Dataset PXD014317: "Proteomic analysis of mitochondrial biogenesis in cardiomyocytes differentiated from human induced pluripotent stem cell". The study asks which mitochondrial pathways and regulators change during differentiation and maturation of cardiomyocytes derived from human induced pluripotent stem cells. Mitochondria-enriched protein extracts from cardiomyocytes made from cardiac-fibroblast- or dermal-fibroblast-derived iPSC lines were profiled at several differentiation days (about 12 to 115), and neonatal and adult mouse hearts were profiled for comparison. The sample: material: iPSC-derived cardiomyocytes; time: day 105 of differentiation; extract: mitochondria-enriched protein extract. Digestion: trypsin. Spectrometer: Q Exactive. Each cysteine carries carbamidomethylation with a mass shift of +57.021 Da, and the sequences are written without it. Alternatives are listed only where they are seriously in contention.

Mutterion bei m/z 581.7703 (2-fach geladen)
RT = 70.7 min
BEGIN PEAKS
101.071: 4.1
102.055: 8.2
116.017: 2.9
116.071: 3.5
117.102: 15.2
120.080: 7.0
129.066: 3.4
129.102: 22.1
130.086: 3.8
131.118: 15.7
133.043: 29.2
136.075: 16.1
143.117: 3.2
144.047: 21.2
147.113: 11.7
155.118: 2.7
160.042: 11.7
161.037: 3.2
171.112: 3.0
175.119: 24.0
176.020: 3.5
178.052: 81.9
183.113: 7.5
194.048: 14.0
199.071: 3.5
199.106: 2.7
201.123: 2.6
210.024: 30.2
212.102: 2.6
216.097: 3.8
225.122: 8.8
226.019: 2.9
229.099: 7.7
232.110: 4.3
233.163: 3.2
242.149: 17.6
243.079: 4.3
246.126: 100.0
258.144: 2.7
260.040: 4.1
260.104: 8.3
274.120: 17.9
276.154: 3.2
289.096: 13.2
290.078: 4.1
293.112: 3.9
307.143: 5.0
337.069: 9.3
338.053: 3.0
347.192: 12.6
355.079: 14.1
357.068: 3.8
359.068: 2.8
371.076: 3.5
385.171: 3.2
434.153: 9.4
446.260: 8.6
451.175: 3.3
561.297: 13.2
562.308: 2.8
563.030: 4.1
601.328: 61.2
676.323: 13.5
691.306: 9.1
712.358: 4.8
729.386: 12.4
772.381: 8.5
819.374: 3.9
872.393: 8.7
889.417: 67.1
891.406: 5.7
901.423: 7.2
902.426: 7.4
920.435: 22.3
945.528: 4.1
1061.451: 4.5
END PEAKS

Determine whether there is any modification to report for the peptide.
None.

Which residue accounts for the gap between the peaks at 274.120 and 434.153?
The peaks are 160.033 apart, matching cysteine (C) with carbamidomethylation with residue mass 160.031.

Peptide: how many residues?
The peptide is 9 residues long.

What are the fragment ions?
175.119  y1 +R
601.328  y5
729.386  y6 +Q
889.417  y7 +C
274.120  b2 +CI
434.153  b3 +C
712.358  y6-17
872.393  y7-17
133.043  a1
246.126  a2
101.071  immonium Q
102.055  immonium E

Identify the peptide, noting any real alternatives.
CICQPSLER (confidence 0.98)

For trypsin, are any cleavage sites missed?
None present.

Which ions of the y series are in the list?
y1, y5, y6 and y7.

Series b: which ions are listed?
b2 and b3.